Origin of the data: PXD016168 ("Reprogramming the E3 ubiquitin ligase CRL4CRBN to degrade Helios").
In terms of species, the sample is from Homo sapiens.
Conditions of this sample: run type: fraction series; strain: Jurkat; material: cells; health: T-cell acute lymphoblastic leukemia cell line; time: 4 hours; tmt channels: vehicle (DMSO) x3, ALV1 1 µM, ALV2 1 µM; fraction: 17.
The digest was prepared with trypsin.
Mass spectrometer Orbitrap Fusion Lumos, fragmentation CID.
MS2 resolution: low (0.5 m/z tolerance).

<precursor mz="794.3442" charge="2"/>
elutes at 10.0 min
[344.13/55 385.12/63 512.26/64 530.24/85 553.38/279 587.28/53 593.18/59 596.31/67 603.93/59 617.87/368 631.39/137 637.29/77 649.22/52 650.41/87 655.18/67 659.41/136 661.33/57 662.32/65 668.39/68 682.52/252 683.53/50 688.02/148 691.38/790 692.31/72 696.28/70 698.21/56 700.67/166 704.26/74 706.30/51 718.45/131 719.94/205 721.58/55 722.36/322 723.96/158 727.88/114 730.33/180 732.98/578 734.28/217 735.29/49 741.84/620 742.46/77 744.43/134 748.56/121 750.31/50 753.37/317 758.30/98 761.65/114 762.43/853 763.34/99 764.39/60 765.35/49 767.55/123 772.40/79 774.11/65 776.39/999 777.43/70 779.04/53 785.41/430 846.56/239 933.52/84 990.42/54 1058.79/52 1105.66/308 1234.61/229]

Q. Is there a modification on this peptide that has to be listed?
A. Yes. Modification entry: a TMT 6/10/11-plex tag on the N-terminus and oxidation on M10.

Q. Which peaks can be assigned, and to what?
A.
530.24: b2
631.39: b3
718.45: b4
846.56: b5
933.52: b6
990.42: b7
1105.66: b8
553.38: b8(2+)
1234.61: b9
617.87: b9(2+)
691.38: b10(2+)
741.84: b11(2+)
637.29: y6-18
512.26: b2-18
785.41: precursor-18(2+)

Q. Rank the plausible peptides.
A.
1. [+229.1629]-YHTSQSGDEM[+15.9949]TS: 0.99

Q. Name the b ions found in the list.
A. b2, b3, b4, b5, b6, b7, b8, b9, b10 and b11.